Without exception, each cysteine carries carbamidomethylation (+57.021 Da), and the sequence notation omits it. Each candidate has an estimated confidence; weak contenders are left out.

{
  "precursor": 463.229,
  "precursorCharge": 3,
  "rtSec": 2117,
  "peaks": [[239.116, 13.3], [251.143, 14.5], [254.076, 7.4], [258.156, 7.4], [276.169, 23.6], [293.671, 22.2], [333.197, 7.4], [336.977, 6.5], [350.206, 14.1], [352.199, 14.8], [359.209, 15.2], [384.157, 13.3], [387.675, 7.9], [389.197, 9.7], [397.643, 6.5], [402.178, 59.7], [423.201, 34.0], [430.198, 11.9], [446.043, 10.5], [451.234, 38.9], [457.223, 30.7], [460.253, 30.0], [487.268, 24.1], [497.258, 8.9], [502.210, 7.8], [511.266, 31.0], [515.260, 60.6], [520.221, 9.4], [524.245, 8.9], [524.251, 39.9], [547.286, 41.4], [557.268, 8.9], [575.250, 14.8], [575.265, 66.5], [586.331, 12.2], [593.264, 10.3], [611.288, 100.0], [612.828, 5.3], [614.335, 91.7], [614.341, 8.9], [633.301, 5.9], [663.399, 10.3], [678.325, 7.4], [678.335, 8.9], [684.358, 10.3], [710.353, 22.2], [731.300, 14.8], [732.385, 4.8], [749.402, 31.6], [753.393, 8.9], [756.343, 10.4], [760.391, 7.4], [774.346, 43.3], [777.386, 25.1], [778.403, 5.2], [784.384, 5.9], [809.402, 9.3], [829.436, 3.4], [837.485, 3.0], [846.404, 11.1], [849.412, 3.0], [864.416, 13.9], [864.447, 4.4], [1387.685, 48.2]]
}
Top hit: YTHIVYSTM[Oxidation]TR, probability 99%
Formula: C61H94N16O19S; Monoisotopic mass: 1386.6602 Da; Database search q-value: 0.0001; Protein match: Serine/threonine-protein phosphatase PGAM5, mitochondrial (pgam5.L, A0A8J0VEE2); Organism: Xenopus laevis; Observed mass: 1386.665 Da
Labelled peaks: y2 276.169 | y3 423.201 | y4 524.251 | y5 611.288 | y6 774.346 | y6++ 387.675 | b3 402.178 | b4 515.260 | b5 614.335 | b6 777.386 | b6++ 389.197 | b7 864.416 | y2-H2O 258.156 | y4-CH4SO 460.253 | y5-CH4SO 547.286 | y5-H2O 593.264 | y6-H2O 756.343 | b4-H2O 497.258 | b7-H2O 846.404 | a4 487.268 | a5 586.331 | a6 749.402 | prec-H2O+++ 457.223 | internal TH 239.116 | internal THI 352.199

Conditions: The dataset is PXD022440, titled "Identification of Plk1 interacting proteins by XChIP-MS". The sample was obtained from Xenopus laevis. The study asks which chromatin-bound and nuclear proteins interact with Polo-like kinase 1 during unperturbed DNA replication in Xenopus egg extracts. Sperm nuclei replicated in extract for 15 or 60 minutes were cross-linked, their chromatin was sheared, and it was immunoprecipitated with anti-Plk1 or pre-immune control serum before shotgun proteomics. Recorded for this sample: material: chromatin immunoprecipitate from sperm nuclei replicated in egg extract; extract: formaldehyde cross-linked chromatin immunoprecipitation, in-gel tryptic digest. Peptides were produced with trypsin as the protease. Measurements were performed with TripleTOF 4600 as the instrument.